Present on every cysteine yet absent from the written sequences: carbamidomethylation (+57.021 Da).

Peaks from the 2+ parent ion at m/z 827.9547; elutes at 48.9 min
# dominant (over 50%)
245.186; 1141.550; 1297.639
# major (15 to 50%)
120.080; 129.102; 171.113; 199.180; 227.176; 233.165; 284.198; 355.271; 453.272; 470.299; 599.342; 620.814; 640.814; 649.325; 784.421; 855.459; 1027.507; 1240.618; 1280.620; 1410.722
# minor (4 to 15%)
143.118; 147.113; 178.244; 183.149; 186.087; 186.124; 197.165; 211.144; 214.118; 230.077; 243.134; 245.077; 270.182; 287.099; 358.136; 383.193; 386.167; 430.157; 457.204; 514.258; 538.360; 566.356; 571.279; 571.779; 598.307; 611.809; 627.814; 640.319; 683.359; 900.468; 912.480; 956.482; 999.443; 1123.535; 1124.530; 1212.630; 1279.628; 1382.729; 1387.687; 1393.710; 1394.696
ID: KLLDEGQAGDNVGLLL - confident, 99%
Elemental formula: C72H123N19O25
Intensity explained: 76%
Backbone bonds with an ion: 11 of 15
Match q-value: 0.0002
Protein match: Elongation factor Tu (tuf, A0A2G9IHV0)
Protein's organism: Prevotella intermedia
Neutral mass: 1653.895 Da
Residues whose order the peaks leave open: K1-L3, G6-Q7
Explained peaks: 143.118 [int GL-CO]; 171.113 [int GL]; 186.087 [int GQ]; 186.124 [int NV-CO]; 214.118 [int NV]; 227.176 [y2-H2O+]; 230.077 [int DN]; 245.077 [int DE]; 245.186 [y2+]; 270.182 [int VGL]; 284.198 [int GLL]; 287.099 [int GDN]; 355.271 [b3+]; 358.136 [int AGDN]; 386.167 [int EGQA]; 430.157 [int DEGQ]; 453.272 [b4-NH3+]; 470.299 [b4+]; 514.258 [b10++]; 571.279 [b11++]; 571.779 [b11++ isotope]; 599.342 [b5+]; 611.809 [b12-H2O++]; 620.814 [b12++]; 640.319 [b13-H2O++]; 640.814 [b13-NH3++]; 649.325 [b13++]; 784.421 [b7+]; 855.459 [b8+]; 912.480 [b9+]; 1027.507 [b10+]; 1123.535 [b11-H2O+]; 1124.530 [b11-NH3+]; 1141.550 [b11+]; 1212.630 [a12+]; 1240.618 [b12+]; 1279.628 [b13-H2O+]; 1280.620 [b13-NH3+]; 1297.639 [b13+]; 1382.729 [a14+]; 1393.710 [b14-NH3+]; 1410.722 [b14+]

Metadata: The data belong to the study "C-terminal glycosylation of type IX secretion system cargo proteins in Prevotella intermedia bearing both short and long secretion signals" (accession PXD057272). Sample source (organism): Prevotella intermedia ATCC 25611 = DSM 20706. Recorded for this sample: strain: ATCC 25611; medium: brain-heart infusion and tryptic soy broth with hemin, vitamin K and cysteine; time: 24 h growth. Proteins were subjected to digestion with trypsin. Instrument = Orbitrap Fusion Lumos.